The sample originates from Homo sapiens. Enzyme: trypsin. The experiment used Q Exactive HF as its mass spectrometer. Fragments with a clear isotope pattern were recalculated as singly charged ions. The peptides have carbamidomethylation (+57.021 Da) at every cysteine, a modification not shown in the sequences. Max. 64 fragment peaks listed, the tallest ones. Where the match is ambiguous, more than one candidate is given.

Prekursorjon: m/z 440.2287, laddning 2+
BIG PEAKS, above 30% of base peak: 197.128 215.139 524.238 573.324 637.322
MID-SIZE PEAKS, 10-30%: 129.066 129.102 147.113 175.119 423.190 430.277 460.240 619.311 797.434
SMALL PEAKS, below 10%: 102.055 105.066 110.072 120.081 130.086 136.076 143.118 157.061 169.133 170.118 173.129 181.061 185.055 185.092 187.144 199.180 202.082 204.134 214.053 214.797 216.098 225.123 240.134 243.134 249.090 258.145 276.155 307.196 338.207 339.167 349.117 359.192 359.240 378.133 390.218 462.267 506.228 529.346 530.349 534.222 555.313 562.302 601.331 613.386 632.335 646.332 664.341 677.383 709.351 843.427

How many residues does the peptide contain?
It has 7 residues.

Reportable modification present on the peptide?
Yes, this peptide carries oxidation on M5.

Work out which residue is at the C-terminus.
K (lysine).

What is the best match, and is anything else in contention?
EILTM(ox)EK (99%)

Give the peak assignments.
524.238 is y(4); 637.322 is y(5); 215.139 is a(2); 573.324 is y(5)-CH4SO; 460.240 is y(4)-CH4SO; 423.190 is y(3); 619.311 is y(5)-H2O; 129.102 is y(1)-H2O; 147.113 is y(1); 276.155 is y(2); 225.123 is b(2)-H2O; 258.145 is y(2)-H2O; 243.134 is b(2); 506.228 is y(4)-H2O; 359.192 is y(3)-CH4SO; 102.055 is a(1); 130.086 is y(1)-NH3; 378.133 is int. TM(ox)E; 249.090 is int. TM(ox); 338.207 is b(3)-H2O

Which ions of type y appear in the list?
y1, y2, y3, y4 and y5.